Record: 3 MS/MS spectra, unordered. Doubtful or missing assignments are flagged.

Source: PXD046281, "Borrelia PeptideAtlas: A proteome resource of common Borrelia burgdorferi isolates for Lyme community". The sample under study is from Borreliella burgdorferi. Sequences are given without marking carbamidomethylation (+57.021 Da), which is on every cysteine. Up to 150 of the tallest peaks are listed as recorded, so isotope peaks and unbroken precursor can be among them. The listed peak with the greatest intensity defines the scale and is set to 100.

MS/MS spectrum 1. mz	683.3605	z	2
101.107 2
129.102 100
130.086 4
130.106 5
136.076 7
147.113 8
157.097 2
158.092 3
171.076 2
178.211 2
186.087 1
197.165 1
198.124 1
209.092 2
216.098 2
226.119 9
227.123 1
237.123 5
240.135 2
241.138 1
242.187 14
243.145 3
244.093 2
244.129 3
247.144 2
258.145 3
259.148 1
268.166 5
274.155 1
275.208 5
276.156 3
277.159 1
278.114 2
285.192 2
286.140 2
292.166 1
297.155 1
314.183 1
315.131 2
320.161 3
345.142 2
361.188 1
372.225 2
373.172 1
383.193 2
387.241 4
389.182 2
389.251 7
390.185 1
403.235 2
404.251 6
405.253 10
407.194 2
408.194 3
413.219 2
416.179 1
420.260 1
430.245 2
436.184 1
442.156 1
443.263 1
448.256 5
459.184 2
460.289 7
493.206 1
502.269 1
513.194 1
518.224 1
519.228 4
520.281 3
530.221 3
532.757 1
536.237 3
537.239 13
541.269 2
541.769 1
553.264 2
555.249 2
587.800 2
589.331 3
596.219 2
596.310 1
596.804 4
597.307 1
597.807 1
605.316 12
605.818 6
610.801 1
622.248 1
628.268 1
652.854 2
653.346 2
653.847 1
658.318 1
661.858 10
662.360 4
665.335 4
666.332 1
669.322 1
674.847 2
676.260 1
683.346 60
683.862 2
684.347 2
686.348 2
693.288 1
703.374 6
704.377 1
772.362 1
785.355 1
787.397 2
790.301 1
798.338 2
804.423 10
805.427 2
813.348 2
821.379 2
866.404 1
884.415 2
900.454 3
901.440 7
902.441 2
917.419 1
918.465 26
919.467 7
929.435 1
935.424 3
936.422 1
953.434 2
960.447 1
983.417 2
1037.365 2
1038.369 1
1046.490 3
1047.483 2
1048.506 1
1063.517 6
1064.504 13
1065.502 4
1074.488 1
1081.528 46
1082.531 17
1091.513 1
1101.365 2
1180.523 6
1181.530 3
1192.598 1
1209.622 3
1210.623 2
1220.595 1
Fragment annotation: 147.113 -> y_1 +K | 275.208 -> y_2 +K | 389.251 -> y_3 +N | 460.289 -> y_4 +A | 589.331 -> y_5 +E | 703.374 -> y_6 +N | 804.423 -> y_7 +T | 918.465 -> y_8 +N | 1081.528 -> y_9 +Y | 541.269 -> y_9++ | 1209.622 -> y_10 +K | 605.316 -> y_10++ | 129.102 -> y_1-H2O | 130.086 -> y_1-NH3 | 372.225 -> y_3-NH3 | 443.263 -> y_4-NH3 | 686.348 -> y_6-NH3 | 787.397 -> y_7-NH3 | 900.454 -> y_8-H2O | 901.440 -> y_8-NH3 | 1063.517 -> y_9-H2O | 1064.504 -> y_9-NH3 | 532.757 -> y_9-NH3++ | 1192.598 -> y_10-NH3 | 596.310 -> y_10-H2O++ | 596.804 -> y_10-NH3++ | 158.092 -> internal-AN-CO | 186.087 -> internal-AN | 216.098 -> internal-NT | 243.145 -> internal-NK | 244.093 -> internal-NE | 278.114 -> internal-YN | 292.166 -> internal-KY | 314.183 -> internal-ANK | 315.131 -> internal-NEA | 345.142 -> internal-TNE | 416.179 -> internal-TNEA | 459.184 -> internal-NTNE | 493.206 -> internal-YNTN | 101.107 -> imm K | 136.076 -> imm Y | 130.106 -> y_1-H2O iso1 | 541.769 -> y_9++ iso1 | 597.307 -> y_10-NH3++ iso1 | 597.807 -> y_10-NH3++ iso2 | 605.818 -> y_10++ iso1 | 704.377 -> y_6 iso1 | 805.427 -> y_7 iso1 | 902.441 -> y_8-NH3 iso1 | 919.467 -> y_8 iso1 | 1065.502 -> y_9-NH3 iso1 | 1082.531 -> y_9 iso1 | 1210.623 -> y_10 iso1
Sequences that fit: {"[+42.0106]-LKYNTNEANKK isolated at M+1": 0.90}
Elemental formula: C59H97N17O20
Calculated monoisotopic mass: 1363.7096 Da

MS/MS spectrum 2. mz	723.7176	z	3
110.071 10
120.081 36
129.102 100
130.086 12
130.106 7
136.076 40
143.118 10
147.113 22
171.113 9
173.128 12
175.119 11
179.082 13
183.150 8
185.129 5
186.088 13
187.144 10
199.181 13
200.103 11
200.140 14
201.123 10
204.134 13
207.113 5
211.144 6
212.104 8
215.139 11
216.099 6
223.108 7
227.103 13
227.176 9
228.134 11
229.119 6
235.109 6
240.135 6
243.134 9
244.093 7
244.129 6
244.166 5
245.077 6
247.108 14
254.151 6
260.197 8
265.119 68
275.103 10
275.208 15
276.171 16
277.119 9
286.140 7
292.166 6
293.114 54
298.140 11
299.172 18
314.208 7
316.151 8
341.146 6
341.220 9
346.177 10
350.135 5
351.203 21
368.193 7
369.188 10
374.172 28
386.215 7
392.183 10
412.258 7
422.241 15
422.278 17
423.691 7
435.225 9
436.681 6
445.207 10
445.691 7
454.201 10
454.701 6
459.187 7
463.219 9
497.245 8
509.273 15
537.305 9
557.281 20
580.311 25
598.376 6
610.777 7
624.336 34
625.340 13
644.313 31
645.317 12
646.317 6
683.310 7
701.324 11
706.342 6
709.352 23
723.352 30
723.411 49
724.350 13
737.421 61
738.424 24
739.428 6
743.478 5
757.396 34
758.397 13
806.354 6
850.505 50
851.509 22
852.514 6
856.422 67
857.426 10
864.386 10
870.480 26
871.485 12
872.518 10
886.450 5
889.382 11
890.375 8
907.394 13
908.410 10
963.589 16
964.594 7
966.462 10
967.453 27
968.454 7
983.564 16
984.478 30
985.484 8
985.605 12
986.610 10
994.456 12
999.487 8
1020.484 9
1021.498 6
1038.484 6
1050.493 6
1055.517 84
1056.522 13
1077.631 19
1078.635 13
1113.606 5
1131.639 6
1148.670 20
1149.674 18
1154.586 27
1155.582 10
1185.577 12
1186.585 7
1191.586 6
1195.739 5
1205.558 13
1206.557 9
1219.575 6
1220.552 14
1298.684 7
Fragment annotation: -
Sequences that fit: not identified

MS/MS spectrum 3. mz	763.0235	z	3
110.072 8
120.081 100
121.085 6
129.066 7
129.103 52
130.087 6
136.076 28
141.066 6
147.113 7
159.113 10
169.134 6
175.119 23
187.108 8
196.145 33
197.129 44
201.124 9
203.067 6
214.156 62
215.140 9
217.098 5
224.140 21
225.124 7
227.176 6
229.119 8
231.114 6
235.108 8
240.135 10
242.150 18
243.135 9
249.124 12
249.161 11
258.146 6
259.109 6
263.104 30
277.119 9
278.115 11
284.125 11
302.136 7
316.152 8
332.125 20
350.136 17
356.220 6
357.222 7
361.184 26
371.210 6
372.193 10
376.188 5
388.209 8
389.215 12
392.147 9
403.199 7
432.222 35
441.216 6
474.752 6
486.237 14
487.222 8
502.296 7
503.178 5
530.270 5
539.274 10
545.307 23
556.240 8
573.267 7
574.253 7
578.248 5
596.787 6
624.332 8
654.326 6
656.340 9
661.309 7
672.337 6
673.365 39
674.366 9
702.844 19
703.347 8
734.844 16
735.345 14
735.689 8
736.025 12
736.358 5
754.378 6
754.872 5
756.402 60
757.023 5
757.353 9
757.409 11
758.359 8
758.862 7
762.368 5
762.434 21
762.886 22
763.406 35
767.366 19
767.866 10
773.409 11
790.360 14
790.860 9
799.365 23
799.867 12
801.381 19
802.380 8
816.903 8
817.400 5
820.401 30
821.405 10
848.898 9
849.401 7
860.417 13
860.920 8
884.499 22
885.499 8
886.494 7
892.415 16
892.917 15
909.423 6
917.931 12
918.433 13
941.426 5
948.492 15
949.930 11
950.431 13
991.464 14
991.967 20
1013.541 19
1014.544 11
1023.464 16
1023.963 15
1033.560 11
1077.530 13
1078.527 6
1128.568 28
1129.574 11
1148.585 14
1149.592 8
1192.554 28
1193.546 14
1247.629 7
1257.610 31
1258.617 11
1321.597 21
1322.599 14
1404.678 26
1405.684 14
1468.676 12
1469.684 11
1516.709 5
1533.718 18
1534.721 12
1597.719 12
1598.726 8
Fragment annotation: 175.119 -> y_1 +R | 361.184 -> y_3 +GE | 432.222 -> y_4 +A | 545.307 -> y_5 +L | 673.365 -> y_6 +Q | 820.401 -> y_7 +M[+15.9949] | 948.492 -> y_8 +K | 474.752 -> y_8++ | 1077.530 -> y_9 +E | 539.274 -> y_9++ | 596.787 -> y_10++ +D | 661.309 -> y_11++ +E | 1468.676 -> y_12 +F | 734.844 -> y_12++ | 1597.719 -> y_13 +E | 799.365 -> y_13++ | 848.898 -> y_14++ +V | 892.415 -> y_15++ +S | 949.930 -> y_16++ +D | 1023.464 -> y_17++ +F | 242.150 -> b_2 +QL | 389.215 -> b_3 +F | 656.340 -> y_6-NH3 | 756.402 -> y_7-CH4SO | 884.499 -> y_8-CH4SO | 1013.541 -> y_9-CH4SO | 530.270 -> y_9-H2O++ | 1128.568 -> y_10-CH4SO | 1257.610 -> y_11-CH4SO | 1404.678 -> y_12-CH4SO | 702.844 -> y_12-CH4SO++ | 1533.718 -> y_13-CH4SO | 767.366 -> y_13-CH4SO++ | 790.360 -> y_13-H2O++ | 816.903 -> y_14-CH4SO++ | 860.417 -> y_15-CH4SO++ | 917.931 -> y_16-CH4SO++ | 991.464 -> y_17-CH4SO++ | 224.140 -> b_2-H2O | 225.124 -> b_2-NH3 | 371.210 -> b_3-H2O | 372.193 -> b_3-NH3 | 486.237 -> b_4-H2O | 487.222 -> b_4-NH3 | 573.267 -> b_5-H2O | 574.253 -> b_5-NH3 | 672.337 -> b_6-H2O | 801.381 -> b_7-H2O | 214.156 -> a_2 | 757.023 -> precursor-H2O+++ | 757.353 -> precursor-NH3+++ | 129.066 -> internal-AG | 159.113 -> internal-SV-CO | 187.108 -> internal-SV | 201.124 -> internal-VE-CO | 203.067 -> internal-DS | 229.119 -> internal-VE | 235.108 -> internal-FD-CO | 240.135 -> internal-EK-H2O | 249.124 -> internal-EF-CO | 258.146 -> internal-EK | 259.109 -> internal-EF-H2O | 263.104 -> internal-FD | 277.119 -> internal-EF | 284.125 -> internal-DSV-H2O | 302.136 -> internal-DSV | 316.152 -> internal-SVE | 332.125 -> internal-FDS-H2O | 350.136 -> internal-FDS | 376.188 -> internal-LFD | 392.147 -> internal-FED | 120.081 -> imm F | 121.085 -> imm F iso1 | 674.366 -> y_6 iso1 | 703.347 -> y_12-CH4SO++ iso1 | 735.345 -> y_12++ iso1 | 757.409 -> y_7-CH4SO iso1 | 767.866 -> y_13-CH4SO++ iso1 | 790.860 -> y_13-H2O++ iso1 | 799.867 -> y_13++ iso1 | 802.380 -> b_7-H2O iso1 | 817.400 -> y_14-CH4SO++ iso1 | 821.405 -> y_7 iso1 | 849.401 -> y_14++ iso1 | 860.920 -> y_15-CH4SO++ iso1 | 885.499 -> y_8-CH4SO iso1 | 886.494 -> y_8-CH4SO iso2 | 892.917 -> y_15++ iso1 | 918.433 -> y_16-CH4SO++ iso1 | 950.431 -> y_16++ iso1 | 991.967 -> y_17-CH4SO++ iso1 | 1014.544 -> y_9-CH4SO iso1 | 1023.963 -> y_17++ iso1 | 1078.527 -> y_9 iso1 | 1129.574 -> y_10-CH4SO iso1 | 1258.617 -> y_11-CH4SO iso1 | 1405.684 -> y_12-CH4SO iso1 | 1469.684 -> y_12 iso1 | 1534.721 -> y_13-CH4SO iso1 | 1598.726 -> y_13 iso1
Sequences that fit: {"QLFDSVEFEDEKM[+15.9949]QLAGER": 0.99}
Elemental formula: C98H151N25O36S
Calculated monoisotopic mass: 2286.0474 Da
Error: +0.5 ppm